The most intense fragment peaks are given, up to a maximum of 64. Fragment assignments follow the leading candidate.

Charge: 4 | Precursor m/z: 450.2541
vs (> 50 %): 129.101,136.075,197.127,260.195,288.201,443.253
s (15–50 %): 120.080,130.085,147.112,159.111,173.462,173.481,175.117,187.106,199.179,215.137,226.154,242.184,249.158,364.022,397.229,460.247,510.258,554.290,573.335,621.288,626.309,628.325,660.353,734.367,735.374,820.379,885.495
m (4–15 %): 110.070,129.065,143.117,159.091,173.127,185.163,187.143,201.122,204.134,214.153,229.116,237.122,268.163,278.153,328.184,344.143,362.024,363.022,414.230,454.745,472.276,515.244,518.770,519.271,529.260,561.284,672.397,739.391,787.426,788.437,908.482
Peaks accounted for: 147.112 [y1], 260.195 [y2], 561.284 [y5], 660.353 [y6], 885.495 [y8], 443.253 [y8²⁺], 242.184 [b2], 414.230 [b4], 628.325 [b6], 129.101 [y1-H2O], 130.085 [y1-NH3], 626.309 [int. PKVEGD]
Proposed peptides: {"LKGDVDVSVPKVEGDIK": "99%"}
Modifications: none | Chemical formula: C79H136N20O27 | Explained intensity: 31% | Residues whose order the peaks leave open: L1-K2, G3-D4, V5-D6, V7-V9, P10-K11, E13-D15

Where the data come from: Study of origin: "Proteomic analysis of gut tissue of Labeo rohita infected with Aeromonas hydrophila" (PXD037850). The sample originates from Labeo rohita. Sample conditions: material: intestine tissue; treatment: vehicle (PBS injection); time: 48 hours post infection. Peptides were produced with trypsin as the protease. Precursors were fragmented using HCD; instrument: Orbitrap Fusion.